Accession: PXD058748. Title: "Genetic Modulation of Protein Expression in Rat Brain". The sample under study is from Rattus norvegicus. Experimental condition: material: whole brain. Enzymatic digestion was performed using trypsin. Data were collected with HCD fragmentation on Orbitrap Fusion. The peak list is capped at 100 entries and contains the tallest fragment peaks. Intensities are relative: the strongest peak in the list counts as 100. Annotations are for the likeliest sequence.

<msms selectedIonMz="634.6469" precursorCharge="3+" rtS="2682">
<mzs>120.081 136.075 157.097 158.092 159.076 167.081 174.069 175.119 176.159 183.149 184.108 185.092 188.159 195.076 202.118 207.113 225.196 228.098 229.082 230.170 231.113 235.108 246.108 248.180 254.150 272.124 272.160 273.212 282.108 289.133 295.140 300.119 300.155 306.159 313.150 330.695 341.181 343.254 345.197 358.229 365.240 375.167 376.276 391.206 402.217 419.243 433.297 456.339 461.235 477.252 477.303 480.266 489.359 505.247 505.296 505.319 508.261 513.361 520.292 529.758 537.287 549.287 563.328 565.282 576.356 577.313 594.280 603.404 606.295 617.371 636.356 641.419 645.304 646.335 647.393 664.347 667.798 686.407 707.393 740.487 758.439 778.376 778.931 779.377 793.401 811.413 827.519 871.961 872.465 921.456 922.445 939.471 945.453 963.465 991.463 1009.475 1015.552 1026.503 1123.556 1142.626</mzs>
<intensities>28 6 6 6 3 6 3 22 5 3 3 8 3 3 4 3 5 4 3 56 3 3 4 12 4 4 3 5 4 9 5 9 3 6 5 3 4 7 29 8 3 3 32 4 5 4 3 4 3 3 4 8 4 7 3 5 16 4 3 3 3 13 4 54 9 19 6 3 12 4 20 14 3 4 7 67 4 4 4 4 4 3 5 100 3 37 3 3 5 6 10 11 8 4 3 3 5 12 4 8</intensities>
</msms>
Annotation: 175.12 (y1+); 306.16 (y2+); 419.24 (y3+); 520.29 (y4+); 577.31 (y5+); 811.41 (y7+); 939.47 (y8+); 1026.50 (y9+); 1123.56 (y10+); 345.20 (b1+); 508.26 (b2+); 565.28 (b3+); 664.35 (b4+); 779.38 (b5+); 963.47 (b7+); 158.09 (y1-NH3+); 289.13 (y2-NH3+); 402.22 (y3-NH3+); 793.40 (y7-H2O+); 921.46 (y8-H2O+); 922.45 (y8-NH3+); 461.24 (y8-H2O++); 1009.48 (y9-NH3+); 505.25 (y9-NH3++); 646.34 (b4-H2O+); 945.45 (b7-H2O+); 480.27 (a2+); 537.29 (a3+); 636.36 (a4+); 157.10 (internal GV); 159.08 (internal GT); 167.08 (internal PS-H2O); 185.09 (internal PS); 207.11 (internal FS-CO); 228.10 (internal SGT-H2O); 235.11 (internal FS); 246.11 (internal SGT); 254.15 (internal GTL-H2O); 272.12 (internal GVD); 272.16 (internal GTL); 282.11 (internal DPS-H2O); 295.14 (internal PSQ-H2O); 300.12 (internal DPS); 313.15 (internal PSQ); 120.08 (F immonium); 136.08 (Y immonium); 230.17 (intact tag)
Candidate sequences:
#1 (tmt)-DYGVDPSQFSGTLMR (very high, 99%)
Mods: a TMT 6/10/11-plex tag on the N-terminus | Calculated mass: 1900.9192 Da | Precursor mass error: -0.2 ppm | Cleavages seen: 13 of 14 | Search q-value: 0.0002 | Source protein: Protein phosphatase (Pptc7, A6J1A7) | Location: 88-102 | Species: Rattus norvegicus | Observed mass: 1900.919 Da
Probably mixed in: (tmt)-LLGQVSAEDLAAEK(tmt) [z=3] - 376.28 (y1+); 456.34 (b2+); 505.32 (y2+); 513.36 (b3+); 576.36 (y3+); 641.42 (b4+); 647.39 (y4+); 740.49 (b5+); 827.52 (b6+); 1142.63 (b9+)